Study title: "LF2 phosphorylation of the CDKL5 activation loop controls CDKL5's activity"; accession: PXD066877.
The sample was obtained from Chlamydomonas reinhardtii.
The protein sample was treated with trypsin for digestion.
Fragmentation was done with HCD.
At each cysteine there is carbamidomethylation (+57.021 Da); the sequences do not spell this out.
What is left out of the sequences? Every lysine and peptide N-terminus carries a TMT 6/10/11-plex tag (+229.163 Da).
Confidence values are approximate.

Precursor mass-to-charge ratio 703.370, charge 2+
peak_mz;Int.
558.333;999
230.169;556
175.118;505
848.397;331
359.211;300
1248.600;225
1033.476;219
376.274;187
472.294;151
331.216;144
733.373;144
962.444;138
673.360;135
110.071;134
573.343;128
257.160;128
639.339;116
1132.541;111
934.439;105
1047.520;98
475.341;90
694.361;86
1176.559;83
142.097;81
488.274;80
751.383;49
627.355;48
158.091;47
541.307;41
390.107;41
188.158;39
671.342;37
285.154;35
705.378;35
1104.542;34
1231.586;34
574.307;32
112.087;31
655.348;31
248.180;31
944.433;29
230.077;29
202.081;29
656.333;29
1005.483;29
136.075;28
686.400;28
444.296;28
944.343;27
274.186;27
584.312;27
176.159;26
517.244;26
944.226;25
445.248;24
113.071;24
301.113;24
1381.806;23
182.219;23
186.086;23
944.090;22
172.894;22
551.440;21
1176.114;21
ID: ELTCDNAVVR [0.99]
Mods: only the fixed ones | Monoisotopic mass: 1404.7234 Da | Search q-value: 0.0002 | Protein: Radial spoke protein 14 (RSP14, A8HNV0) | Location: 46-55 | Neutral mass: 1404.725 Da | Stretches of unproven order: none
Fragment ions: 112.087 -> immonium R-NH3; 158.091 -> y1-NH3; 175.118 -> y1; 186.086 -> internal NA; 202.081 -> internal DN-CO; 230.077 -> internal DN; 230.169 -> whole tag; 257.160 -> y2-NH3; 274.186 -> y2; 285.154 -> internal NAV; 301.113 -> internal DNA; 331.216 -> a1; 359.211 -> b1; 390.107 -> internal CDN; 472.294 -> b2; 541.307 -> y5-NH3; 558.333 -> y5; 573.343 -> b3; 655.348 -> y6-H2O; 656.333 -> y6-NH3; 673.360 -> y6; 694.361 -> p-H2O++; 705.378 -> a4; 733.373 -> b4; 848.397 -> b5; 934.439 -> y8; 944.433 -> b6-H2O; 962.444 -> b6; 1005.483 -> a7; 1033.476 -> b7; 1047.520 -> y9; 1132.541 -> b8